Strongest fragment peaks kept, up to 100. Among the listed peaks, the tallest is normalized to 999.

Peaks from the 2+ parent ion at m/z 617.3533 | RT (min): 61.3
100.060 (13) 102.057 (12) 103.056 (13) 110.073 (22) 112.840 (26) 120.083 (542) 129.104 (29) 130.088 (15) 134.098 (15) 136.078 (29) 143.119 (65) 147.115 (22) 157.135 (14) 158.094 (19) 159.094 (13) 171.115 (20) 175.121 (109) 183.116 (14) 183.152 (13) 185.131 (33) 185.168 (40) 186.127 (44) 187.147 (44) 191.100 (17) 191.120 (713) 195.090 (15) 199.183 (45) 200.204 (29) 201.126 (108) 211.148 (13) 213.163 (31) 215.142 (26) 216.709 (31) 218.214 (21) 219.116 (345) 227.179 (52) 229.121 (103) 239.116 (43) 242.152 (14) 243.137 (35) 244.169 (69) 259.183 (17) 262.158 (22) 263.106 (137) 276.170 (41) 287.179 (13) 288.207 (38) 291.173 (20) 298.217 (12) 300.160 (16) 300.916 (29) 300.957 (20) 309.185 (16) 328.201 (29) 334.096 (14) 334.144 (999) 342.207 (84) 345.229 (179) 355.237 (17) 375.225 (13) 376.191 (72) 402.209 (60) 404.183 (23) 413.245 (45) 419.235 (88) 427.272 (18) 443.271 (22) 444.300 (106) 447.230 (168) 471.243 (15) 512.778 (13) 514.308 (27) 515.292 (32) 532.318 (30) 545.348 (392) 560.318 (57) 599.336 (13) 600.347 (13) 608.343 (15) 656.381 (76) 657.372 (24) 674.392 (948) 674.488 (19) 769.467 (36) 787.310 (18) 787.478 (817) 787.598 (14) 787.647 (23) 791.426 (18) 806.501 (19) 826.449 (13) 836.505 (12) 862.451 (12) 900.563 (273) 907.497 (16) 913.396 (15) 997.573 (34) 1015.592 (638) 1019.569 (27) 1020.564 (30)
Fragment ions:
| m/z | ion |
|---|---|
| 334.144 | b3 |
| 674.392 | y6 |
| 787.478 | y7 |
| 191.120 | a2 |
| 1015.592 | y9 |
| 120.083 | imm(F) |
| 545.348 | y5 |
| 219.116 | b2 |
| 900.563 | y8 |
| 345.229 | y3 |
| 447.230 | b4 |
| 263.106 | internal FD |
| 175.121 | y1 |
| 201.126 | internal TV |
| 444.300 | y4 |
| 229.121 | internal DL |
| 419.235 | a4 |
| 342.207 | internal DLL |
| 656.381 | y6-18 |
| 376.191 | internal FDL |
| 143.119 | internal GL-28 |
| 560.318 | b5 |
| 227.179 | internal LL |
| 199.183 | internal LL-28 |
| 288.207 | y2 |
| 769.467 | y7-18 |
| 243.137 | internal LE |
| 997.573 | y9-18 |
| 532.318 | a5 |
| 328.201 | y3-17 |
| 215.142 | internal LE-28 |
| 657.372 | y6-17 |
| 171.115 | internal GL |
| 158.094 | y1-17 |
| 427.272 | y4-17 |
| 608.343 | precursor-18^2 |
| 183.116 | internal TV-18 |
| 102.057 | imm(E) |
Proposed peptide: AFDLLETVGLR, high
Modifications: none; Molecular formula: C56H92N14O17; Theoretical neutral mass: 1232.6765 Da; Precursor error: +12.6 ppm; Share of listed intensity explained: 84%; Backbone bonds with an ion: 9 of 10; Measured neutral mass: 1232.692 Da; Residues the ladder does not order: A1-F2

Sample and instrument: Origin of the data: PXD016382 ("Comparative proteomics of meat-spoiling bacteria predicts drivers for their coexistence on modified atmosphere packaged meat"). Sample conditions: material: bacterial cells; medium: meat simulation medium; time: exponential growth phase. The proteins were cleaved with trypsin. Acquisition details: instrument Q Exactive HF-X, fragmentation HCD.